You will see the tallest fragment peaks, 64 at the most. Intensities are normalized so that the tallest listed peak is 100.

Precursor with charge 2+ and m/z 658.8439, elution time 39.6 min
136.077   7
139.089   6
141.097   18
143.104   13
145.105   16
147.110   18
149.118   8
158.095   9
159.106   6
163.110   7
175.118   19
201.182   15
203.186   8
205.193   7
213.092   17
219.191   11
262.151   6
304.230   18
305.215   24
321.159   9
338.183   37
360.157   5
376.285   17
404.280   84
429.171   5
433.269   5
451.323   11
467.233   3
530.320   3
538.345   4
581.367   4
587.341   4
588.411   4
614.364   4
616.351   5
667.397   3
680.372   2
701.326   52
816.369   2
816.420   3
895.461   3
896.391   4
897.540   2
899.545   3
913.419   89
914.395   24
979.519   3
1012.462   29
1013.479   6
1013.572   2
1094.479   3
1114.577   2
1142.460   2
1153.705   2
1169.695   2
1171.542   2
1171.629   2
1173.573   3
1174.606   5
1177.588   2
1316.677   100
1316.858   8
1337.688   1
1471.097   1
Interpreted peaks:
mz,ion
175.118,y1+ +R
338.183,y2+ +Y
467.233,y3+ +E
701.326,y5+ +FS
913.419,y7+ +PD
404.280,b1+ +(itraq8)-V
616.351,b3+ +PD
979.519,b6+ +FSE
158.095,y1-NH3+
321.159,y2-NH3+
896.391,y7-NH3+
376.285,a1+
1316.677,precursor+
360.157,internal PDF
136.077,imm(Y)
305.215,whole tag
Assignment: (itraq8)-VPDFSEYR
Certainty: 98%
Calculated mass: 1315.6715 Da; Precursor mass error: +1.3 ppm; Bond coverage: 5 of 7; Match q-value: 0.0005

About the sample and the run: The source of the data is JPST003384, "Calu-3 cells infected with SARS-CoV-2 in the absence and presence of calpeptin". Origin (species): Homo sapiens. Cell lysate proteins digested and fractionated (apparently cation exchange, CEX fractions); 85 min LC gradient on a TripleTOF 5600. Sample conditions: strain: Calu-3; material: cells. For digestion, trypsin was used. The mass spectrometer was TripleTOF 5600.